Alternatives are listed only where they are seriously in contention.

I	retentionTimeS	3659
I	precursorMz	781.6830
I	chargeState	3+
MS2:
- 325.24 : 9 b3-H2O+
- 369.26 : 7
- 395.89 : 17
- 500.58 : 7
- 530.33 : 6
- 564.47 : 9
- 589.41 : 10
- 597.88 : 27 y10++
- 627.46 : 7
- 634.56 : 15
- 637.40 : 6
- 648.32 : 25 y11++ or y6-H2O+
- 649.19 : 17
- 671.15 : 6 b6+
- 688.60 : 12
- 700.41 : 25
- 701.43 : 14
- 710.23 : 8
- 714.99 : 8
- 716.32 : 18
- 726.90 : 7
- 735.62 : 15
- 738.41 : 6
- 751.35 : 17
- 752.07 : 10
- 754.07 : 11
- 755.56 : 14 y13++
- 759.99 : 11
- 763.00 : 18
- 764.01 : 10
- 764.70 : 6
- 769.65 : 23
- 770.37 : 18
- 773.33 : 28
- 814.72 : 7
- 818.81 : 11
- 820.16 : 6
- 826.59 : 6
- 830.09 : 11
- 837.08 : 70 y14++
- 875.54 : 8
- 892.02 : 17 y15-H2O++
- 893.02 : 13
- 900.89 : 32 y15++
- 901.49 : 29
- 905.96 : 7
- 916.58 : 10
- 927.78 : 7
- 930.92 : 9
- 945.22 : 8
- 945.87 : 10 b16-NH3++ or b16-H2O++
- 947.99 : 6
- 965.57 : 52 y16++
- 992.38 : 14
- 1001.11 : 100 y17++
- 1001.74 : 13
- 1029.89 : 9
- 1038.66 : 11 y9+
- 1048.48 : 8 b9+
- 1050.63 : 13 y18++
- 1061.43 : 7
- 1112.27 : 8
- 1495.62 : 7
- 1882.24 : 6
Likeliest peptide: ENVAEQYDVTREDQDDFAAK
Confidence in the match: 90%
PTMs: none
Precursor error: -1.1 ppm
Intensity explained: 41%
Backbone bonds with an ion: 9 of 19
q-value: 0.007
Protein: Acetyl-CoA acetyltransferase (CPZ25_015195, A0A4V1GMA6)
Species: Eubacterium maltosivorans
Order taken from the database: E1-N2, D8-V9, E12-K20

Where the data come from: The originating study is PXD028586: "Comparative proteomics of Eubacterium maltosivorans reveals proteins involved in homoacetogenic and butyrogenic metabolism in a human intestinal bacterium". This sample is of Eubacterium maltosivorans origin. Conditions of this sample: material: cells; time: late exponential phase. Proteins were cut into peptides with trypsin. Spectra from LTQ Orbitrap, fragmentation method CID. MS2 resolution: low (0.5 m/z tolerance).